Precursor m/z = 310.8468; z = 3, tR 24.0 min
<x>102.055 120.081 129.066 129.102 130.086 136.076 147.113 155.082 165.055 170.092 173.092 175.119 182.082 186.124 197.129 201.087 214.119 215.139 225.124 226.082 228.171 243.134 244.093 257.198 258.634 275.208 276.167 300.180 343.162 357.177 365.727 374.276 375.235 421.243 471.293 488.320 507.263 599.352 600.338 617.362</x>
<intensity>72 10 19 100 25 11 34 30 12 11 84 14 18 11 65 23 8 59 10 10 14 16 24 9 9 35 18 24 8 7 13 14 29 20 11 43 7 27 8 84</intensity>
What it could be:
1. AEIENVKK - 99%
Molecular formula: C40H71N11O14 | Precursor mass error: +0.4 ppm | Bonds covered: 6 of 7 | From protein: Keratin, type II cytoskeletal 2 oral (KRT76, Q01546) | Residues: 413-420
Labelled peaks: 102.055 is imm E, 129.102 is y_1-H2O, 130.086 is y_1-NH3, 147.113 is y_1, 173.092 is a_2, 186.124 is internal-NV-CO, 201.087 is b_2, 214.119 is internal-NV, 215.139 is internal-EI-CO, 225.124 is internal-EI-H2O, 226.082 is internal-EN-H2O, 228.171 is internal-VK, 243.134 is internal-EI, 244.093 is internal-EN, 257.198 is y_2-H2O, 275.208 is y_2, 300.180 is y_5-H2O^2+, 343.162 is internal-ENV, 357.177 is internal-IEN, 365.727 is y_6^2+, 374.276 is y_3, 421.243 is y_7-H2O^2+, 471.293 is y_4-NH3, 488.320 is y_4, 599.352 is y_5-H2O, 600.338 is y_5-NH3, 617.362 is y_5

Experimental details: Taxon: Homo sapiens. Sample conditions: material: stimulated saliva; extract: LysC and trypsin digest; method: nano-LC C18 reversed phase, Q Exactive HF, top12 DDA HCD. Proteolysis: trypsin. Which fragmentation method? HCD.